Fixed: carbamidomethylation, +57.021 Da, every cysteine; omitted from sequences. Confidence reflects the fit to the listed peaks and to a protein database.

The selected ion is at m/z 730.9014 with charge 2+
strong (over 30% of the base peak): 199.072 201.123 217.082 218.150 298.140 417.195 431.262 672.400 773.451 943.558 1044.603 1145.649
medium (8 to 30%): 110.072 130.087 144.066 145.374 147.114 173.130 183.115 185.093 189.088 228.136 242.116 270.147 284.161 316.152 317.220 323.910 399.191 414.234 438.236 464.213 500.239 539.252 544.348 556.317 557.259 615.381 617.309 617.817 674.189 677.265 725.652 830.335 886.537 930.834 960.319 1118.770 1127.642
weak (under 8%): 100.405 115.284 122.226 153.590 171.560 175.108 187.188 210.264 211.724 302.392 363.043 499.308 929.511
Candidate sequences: {"DTVTTGLTGALNVAK": 0.50, "DTVTTGLTGAINVAK": 0.50}
I/L variants: identical fragment masses.
Neutral mass: 1459.788 Da
Peaks accounted for, taking the likeliest candidate: 147.114 -> y(1); 218.150 -> y(2); 317.220 -> y(3); 431.262 -> y(4); 544.348 -> y(5); 615.381 -> y(6); 672.400 -> y(7); 773.451 -> y(8); 886.537 -> y(9); 943.558 -> y(10); 1044.603 -> y(11); 1145.649 -> y(12); 217.082 -> b(2); 316.152 -> b(3); 417.195 -> b(4); 130.087 -> y(1)-NH3; 201.123 -> y(2)-NH3; 414.234 -> y(4)-NH3; 1127.642 -> y(12)-H2O; 199.072 -> b(2)-H2O; 298.140 -> b(3)-H2O; 399.191 -> b(4)-H2O; 500.239 -> b(5)-H2O; 557.259 -> b(6)-H2O; 189.088 -> a(2); 228.136 -> LN internal

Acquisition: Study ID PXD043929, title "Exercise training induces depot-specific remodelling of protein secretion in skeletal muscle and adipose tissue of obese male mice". Origin (species): Mus musculus. Conditions of this sample: material: visceral (epididymal) adipose tissue explant secretome; treatment: exercise training; health: obese; medium: EX-CELL 325 PF CHO serum-free medium. Protease for the digest: trypsin.